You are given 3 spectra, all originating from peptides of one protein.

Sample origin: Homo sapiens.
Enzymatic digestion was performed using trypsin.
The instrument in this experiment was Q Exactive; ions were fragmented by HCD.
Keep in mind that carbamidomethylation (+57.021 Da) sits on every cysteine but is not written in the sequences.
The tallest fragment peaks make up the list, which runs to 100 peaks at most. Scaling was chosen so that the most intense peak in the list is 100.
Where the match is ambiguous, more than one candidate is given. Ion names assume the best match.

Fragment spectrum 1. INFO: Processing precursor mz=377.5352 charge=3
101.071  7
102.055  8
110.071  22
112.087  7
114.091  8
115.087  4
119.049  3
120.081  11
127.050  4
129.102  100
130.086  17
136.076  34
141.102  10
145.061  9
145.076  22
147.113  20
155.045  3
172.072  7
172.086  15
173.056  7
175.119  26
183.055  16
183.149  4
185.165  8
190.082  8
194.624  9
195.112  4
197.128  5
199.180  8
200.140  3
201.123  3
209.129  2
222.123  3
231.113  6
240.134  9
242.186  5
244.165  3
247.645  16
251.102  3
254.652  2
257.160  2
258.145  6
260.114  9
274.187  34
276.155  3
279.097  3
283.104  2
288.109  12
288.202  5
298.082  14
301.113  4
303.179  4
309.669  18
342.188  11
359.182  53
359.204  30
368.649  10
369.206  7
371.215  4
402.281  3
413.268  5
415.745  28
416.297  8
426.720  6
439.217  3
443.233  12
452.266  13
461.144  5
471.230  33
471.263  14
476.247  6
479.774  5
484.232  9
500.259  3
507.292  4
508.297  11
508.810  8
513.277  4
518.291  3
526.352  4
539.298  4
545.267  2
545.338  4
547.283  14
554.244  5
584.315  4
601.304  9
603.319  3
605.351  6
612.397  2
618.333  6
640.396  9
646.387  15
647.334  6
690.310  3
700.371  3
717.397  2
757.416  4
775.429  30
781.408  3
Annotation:
  175.12 y1 +R
  194.62 y3 2+ +GR
  618.33 y5 +TE
  309.67 y5 2+
  717.40 y6 +V
  359.20 y6 2+
  415.75 y7 2+ +L
  479.77 y8 2+ +Q
  173.06 b2 +DG
  301.11 b3 +Q
  371.22 y3-NH3
  500.26 y4-NH3
  601.30 y5-NH3
  700.37 y6-NH3
  471.26 y8-NH3 2+
  155.05 b2-H2O
  283.10 b3-H2O
  145.06 a2
  101.07 Imm-Q
  102.06 Imm-E
  112.09 Imm-R-NH3
Matches: {"DGQLVTEGRR": "99%"}

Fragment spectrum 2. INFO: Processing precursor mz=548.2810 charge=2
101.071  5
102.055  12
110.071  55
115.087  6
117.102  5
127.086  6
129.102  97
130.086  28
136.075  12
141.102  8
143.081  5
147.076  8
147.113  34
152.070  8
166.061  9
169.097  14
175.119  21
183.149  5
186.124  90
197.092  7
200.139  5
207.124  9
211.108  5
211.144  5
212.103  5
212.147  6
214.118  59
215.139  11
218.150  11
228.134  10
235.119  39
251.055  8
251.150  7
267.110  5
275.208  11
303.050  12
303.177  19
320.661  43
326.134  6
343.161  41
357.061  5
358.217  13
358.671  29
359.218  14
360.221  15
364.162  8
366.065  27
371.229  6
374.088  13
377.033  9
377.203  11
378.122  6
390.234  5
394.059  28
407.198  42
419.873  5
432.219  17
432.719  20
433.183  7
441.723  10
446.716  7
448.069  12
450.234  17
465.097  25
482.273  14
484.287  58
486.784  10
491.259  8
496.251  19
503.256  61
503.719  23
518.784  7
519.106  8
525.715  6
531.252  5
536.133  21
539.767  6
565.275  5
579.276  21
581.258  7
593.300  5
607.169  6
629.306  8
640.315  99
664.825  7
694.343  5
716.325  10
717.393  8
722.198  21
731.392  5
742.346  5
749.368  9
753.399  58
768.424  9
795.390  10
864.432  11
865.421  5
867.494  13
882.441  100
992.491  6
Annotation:
  175.12 y1 +R
  303.18 y3 +GA
  432.22 y4 +E
  503.26 y5 +A
  640.32 y6 +H
  320.66 y6 2+
  753.40 y7 +I
  377.20 y7 2+
  882.44 y8 +E
  441.72 y8 2+
  491.26 y9 2+ +V
  214.12 b2 +NV
  343.16 b3 +E
  593.30 b5 +IH
  864.43 y8-H2O
  865.42 y8-NH3
  432.72 y8-H2O 2+
  197.09 b2-NH3
  326.13 b3-NH3
  186.12 a2
  539.77 prec-NH3 2+
  251.15 int IH
  102.06 Imm-E
  110.07 Imm-H
Matches: {"NVEIHAEGAR": "99%"}

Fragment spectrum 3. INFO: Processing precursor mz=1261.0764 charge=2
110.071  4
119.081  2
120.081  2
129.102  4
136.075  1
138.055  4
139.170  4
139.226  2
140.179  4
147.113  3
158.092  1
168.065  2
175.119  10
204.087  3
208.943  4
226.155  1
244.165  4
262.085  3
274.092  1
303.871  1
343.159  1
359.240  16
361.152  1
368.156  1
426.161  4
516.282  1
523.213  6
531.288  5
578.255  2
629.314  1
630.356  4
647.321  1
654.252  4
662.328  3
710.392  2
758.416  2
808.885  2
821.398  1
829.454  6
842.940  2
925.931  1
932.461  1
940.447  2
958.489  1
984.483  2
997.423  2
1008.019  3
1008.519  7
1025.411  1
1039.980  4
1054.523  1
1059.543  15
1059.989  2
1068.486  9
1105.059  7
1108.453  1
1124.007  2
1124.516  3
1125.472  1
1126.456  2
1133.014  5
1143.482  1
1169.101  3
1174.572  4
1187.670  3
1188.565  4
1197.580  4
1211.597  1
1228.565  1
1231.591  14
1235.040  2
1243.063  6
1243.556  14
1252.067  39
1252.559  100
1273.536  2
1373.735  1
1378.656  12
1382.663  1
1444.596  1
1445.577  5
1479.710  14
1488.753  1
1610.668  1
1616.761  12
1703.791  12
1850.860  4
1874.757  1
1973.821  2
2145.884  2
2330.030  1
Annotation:
  175.12 y1 +R
  359.24 y3 +AL
  531.29 y5 +GD
  630.36 y6 +V
  758.42 y7 +Q
  829.45 y8 +A
  958.49 y9 +E
  1059.54 y10 +T
  1174.57 y11 +D
  1231.59 y12 +G
  1378.66 y13 +F
  1479.71 y14 +T
  1616.76 y15 +H
  808.89 y15 2+
  1703.79 y16 +S
  1850.86 y17 +F
  925.93 y17 2+
  1039.98 y19 2+ +PM
  1068.49 y20 2+ +G
  1133.01 y21 2+ +E
  1143.48 b10
  158.09 y1-NH3
  1059.99 y20-NH3 2+
  1124.01 y21-H2O 2+
  368.16 b3-H2O
  426.16 b4-NH3
  523.21 b5-NH3
  654.25 b6-NH3
  1025.41 b9-NH3
  1125.47 b10-H2O
  1126.46 b10-NH3
  1273.54 b11-NH3
  1444.60 b13-H2O
  1445.58 b13-NH3
  1874.76 b17-NH3
  1973.82 b18-NH3
  2145.88 b20-NH3
  1252.07 prec-H2O 2+
  1252.56 prec-NH3 2+
  343.16 int VGDA
  110.07 Imm-H
  120.08 Imm-F
  1124.52 y21-H2O 2+ isotope
Matches: {"QQEGPMFSHTFGDTEAQVGDALR": "99%"}

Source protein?
Obscurin (OBSCN, Q5VST9).